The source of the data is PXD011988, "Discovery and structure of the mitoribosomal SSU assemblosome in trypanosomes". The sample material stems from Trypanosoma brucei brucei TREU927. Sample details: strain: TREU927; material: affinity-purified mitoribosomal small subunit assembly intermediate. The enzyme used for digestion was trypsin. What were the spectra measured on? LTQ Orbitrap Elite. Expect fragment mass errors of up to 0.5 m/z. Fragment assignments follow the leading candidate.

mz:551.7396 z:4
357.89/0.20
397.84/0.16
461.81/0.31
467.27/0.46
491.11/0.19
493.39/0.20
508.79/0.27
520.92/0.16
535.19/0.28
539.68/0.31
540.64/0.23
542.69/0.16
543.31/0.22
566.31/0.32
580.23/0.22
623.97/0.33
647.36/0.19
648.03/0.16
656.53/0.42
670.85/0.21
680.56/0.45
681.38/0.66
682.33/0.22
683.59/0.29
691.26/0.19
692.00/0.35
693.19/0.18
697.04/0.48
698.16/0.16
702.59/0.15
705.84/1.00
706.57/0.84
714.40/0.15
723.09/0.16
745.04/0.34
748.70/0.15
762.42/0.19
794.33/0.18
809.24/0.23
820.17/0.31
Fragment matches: 467.27 -> y3 +C(+57.02)C(+57.02)K; 566.31 -> y4 +V; 681.38 -> y5 +D; 794.33 -> y6 +L; 397.84 -> y6(2+); 623.97 -> y10(2+); 680.56 -> y11(2+) +L; 745.04 -> y12(2+) +E; 809.24 -> y14(2+) +GA; 656.53 -> b12(2+); 705.84 -> b13(2+) +V; 762.42 -> b14(2+) +L; 820.17 -> b15(2+) +D; 647.36 -> b12-18(2+); 682.33 -> y5 iso1
Candidate peptides:
1. GHYTEGAELIDSVLDVC(+57.02)C(+57.02)K + a potassium ion in place of a proton (+37.956 Da) (site open) - 90%
Source protein: Tubulin beta chain (TB927.1.2330, Q4GYY6)
Position in protein: 104-122
Organism: Trypanosoma brucei
Neutral mass: 2202.929 Da